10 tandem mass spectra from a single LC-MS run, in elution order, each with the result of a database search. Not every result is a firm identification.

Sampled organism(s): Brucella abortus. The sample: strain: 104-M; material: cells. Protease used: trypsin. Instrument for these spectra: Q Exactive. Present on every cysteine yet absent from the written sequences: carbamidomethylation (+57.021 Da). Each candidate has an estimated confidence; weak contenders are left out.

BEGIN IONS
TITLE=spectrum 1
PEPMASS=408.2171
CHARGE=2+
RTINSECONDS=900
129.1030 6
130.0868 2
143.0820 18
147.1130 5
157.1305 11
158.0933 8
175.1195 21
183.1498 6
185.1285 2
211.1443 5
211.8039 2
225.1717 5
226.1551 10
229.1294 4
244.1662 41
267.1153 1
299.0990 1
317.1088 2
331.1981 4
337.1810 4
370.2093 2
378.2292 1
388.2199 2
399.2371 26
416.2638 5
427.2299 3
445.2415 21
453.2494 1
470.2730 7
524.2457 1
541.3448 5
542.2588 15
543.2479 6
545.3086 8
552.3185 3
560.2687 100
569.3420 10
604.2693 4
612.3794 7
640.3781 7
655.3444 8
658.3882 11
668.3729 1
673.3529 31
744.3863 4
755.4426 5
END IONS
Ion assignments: 673.3529 (y7), 143.0820 (b2), 655.3444 (y7-H2O), 129.1030 (y1-H2O), 147.1130 (y1), 744.3863 (y8), 337.1810 (y7²⁺), 130.0868 (y1-NH3)
Likeliest peptide: AASDAPGVK - 50%
Probable second peptide in the scan: RLEAVAR (2+), giving 175.1195 (y1), 399.2371 (b3), 416.2638 (y4), 470.2730 (b4), 545.3086 (y5), 569.3420 (b5), 640.3781 (b6), 658.3882 (y6)

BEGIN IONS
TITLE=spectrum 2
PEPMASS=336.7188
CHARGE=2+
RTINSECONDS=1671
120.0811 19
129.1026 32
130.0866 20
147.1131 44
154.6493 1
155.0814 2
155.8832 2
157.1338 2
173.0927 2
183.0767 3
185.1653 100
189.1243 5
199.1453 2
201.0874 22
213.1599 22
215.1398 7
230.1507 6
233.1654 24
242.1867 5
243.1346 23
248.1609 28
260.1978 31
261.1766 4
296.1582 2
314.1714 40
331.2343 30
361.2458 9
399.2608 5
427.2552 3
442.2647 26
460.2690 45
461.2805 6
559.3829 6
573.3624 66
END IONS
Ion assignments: no assignments
Likeliest peptide: no confident match

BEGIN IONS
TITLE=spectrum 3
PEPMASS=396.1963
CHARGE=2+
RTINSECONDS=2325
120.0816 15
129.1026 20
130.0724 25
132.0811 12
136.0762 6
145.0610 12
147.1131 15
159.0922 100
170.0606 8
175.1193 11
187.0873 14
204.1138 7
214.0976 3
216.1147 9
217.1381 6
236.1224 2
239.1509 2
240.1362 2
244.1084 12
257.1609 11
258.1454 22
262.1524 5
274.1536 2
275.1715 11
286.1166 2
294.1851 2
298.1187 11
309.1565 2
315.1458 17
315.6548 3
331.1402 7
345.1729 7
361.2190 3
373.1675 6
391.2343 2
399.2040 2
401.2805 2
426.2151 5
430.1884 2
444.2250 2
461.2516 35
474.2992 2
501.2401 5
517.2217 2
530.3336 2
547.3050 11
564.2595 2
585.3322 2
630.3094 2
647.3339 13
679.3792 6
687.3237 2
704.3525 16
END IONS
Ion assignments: no assignments
Likeliest peptide: unknown

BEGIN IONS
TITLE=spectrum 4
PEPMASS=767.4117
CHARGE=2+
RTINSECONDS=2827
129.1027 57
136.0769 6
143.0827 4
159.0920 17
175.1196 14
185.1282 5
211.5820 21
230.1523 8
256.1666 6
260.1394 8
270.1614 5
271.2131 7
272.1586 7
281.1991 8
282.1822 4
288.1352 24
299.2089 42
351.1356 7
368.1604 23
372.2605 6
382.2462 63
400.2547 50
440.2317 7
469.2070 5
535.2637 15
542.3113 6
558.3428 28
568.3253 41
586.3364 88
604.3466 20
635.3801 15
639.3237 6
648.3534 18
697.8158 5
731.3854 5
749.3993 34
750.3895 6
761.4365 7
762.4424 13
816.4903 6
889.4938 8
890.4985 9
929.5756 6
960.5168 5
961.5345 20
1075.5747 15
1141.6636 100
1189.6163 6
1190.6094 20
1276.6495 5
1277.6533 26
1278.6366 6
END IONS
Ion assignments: no assignments
Likeliest peptide: unknown

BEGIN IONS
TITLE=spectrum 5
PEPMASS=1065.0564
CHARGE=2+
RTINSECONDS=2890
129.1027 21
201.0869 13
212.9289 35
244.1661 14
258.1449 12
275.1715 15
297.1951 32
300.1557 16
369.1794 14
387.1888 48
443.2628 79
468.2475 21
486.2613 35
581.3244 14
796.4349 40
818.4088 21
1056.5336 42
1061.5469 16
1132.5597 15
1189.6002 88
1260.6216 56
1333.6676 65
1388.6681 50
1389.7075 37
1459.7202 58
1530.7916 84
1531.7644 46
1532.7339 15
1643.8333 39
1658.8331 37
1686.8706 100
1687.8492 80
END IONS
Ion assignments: no assignments
Likeliest peptide: no peptide assigned

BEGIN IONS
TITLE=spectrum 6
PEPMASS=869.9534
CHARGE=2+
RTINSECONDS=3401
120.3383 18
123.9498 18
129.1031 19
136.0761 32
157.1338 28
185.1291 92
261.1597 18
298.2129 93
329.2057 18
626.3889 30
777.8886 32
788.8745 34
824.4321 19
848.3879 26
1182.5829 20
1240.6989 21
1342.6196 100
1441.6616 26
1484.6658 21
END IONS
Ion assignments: 298.2129 (b3), 185.1291 (b2), 777.8886 (y13²⁺), 157.1338 (a2), 1441.6616 (y12), 129.1031 (y1-H2O)
Likeliest peptide: IALAANSCWFKSKDK - 60%

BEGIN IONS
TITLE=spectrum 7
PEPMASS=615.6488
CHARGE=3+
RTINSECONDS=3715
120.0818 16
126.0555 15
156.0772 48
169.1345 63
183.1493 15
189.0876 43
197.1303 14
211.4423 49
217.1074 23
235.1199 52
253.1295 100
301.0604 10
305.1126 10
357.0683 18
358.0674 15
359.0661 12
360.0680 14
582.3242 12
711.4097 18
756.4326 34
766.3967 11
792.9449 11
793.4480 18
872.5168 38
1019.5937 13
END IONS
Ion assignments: no assignments
Likeliest peptide: unassigned

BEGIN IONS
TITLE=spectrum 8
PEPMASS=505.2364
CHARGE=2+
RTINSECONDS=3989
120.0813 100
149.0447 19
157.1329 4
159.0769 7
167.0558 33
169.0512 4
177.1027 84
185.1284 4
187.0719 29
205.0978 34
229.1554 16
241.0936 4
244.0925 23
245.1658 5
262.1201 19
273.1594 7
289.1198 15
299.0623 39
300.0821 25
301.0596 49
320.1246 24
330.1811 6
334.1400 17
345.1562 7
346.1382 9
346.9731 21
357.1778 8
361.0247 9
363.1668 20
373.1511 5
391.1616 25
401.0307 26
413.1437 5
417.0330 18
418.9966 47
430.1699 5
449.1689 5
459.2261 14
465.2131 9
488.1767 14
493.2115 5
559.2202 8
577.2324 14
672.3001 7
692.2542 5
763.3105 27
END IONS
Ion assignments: 120.0813 (immonium F), 177.1027 (a2), 205.0978 (b2), 763.3105 (b8-H2O), 391.1616 (b4), 320.1246 (internal GFD), 244.0925 (internal GEG), 363.1668 (a4), 262.1201 (b3), 334.1400 (internal FGE), 229.1554 (y2), 577.2324 (b6-H2O), 692.2542 (b7-H2O), 373.1511 (b4-H2O), 430.1699 (b5-H2O), 449.1689 (internal EGFD)
Likeliest peptide: GFGEGFDALP - 60%

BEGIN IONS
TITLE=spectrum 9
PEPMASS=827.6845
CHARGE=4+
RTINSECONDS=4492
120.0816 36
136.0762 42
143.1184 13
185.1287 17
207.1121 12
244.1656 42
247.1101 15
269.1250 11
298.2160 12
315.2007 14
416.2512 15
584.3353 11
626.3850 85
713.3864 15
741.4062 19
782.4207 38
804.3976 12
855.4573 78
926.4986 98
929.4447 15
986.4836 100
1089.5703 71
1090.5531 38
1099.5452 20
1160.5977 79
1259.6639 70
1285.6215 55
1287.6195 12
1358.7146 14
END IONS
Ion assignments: no assignments
Likeliest peptide: unassigned

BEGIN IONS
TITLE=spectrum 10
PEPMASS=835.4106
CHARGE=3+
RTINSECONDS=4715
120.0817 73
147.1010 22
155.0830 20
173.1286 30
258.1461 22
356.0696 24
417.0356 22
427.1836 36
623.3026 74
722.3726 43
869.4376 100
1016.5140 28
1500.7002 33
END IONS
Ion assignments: 869.4376 (y7), 623.3026 (y5), 120.0817 (immonium F), 722.3726 (y6), 427.1836 (internal PEAE), 173.1286 (a2), 1016.5140 (y8), 258.1461 (b3), 155.0830 (internal GP)
Likeliest peptide: SLGIGDTVYVGPEAEFFVFDDVK - 60%